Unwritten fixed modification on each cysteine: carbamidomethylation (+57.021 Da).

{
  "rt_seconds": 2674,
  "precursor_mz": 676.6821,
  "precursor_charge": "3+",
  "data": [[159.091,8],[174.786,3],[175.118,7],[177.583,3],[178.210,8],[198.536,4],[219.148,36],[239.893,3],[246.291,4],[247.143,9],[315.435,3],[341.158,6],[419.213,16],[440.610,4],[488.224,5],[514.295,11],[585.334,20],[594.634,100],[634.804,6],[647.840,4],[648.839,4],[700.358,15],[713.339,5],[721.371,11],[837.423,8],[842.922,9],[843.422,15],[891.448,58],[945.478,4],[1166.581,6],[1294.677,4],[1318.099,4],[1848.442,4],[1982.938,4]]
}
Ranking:
* FVPGWFKDTLHDAPIER | confident, 99%
Mods: none | Error: -1.0 ppm | Intensity explained: 85% | Bonds covered: 10 of 16 | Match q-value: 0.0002 | Neutral mass: 2027.024 Da | Order not shown by the fragments: F1-V2, G4-W5, D8-L10, P14-E16
Peaks accounted for:
- 175.118: y1
- 514.295: y4
- 585.334: y5
- 700.358: y6
- 837.423: y7
- 419.213: y7^2
- 1166.581: y10
- 1294.677: y11
- 647.840: y11^2
- 721.371: y12^2
- 842.922: y14^2
- 891.448: y15^2
- 594.634: y15^3
- 247.143: b2
- 219.148: a2
- 341.158: int PGW
- 488.224: int PGWF
- 159.091: immonium W
- 843.422: y14^2 iso1

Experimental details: The material is from Mycolicibacterium smegmatis. Experimental condition: material: cells; genotype: wild type (untagged); time: stationary phase (24 h); medium: Middlebrook 7H9 with 0.2% glycerol and 0.05% Tween 80; extract: anti-FLAG immunoprecipitation eluate. Peptides were produced with trypsin as the protease. Spectra were acquired by HCD fragmentation; the instrument was Orbitrap Fusion Lumos.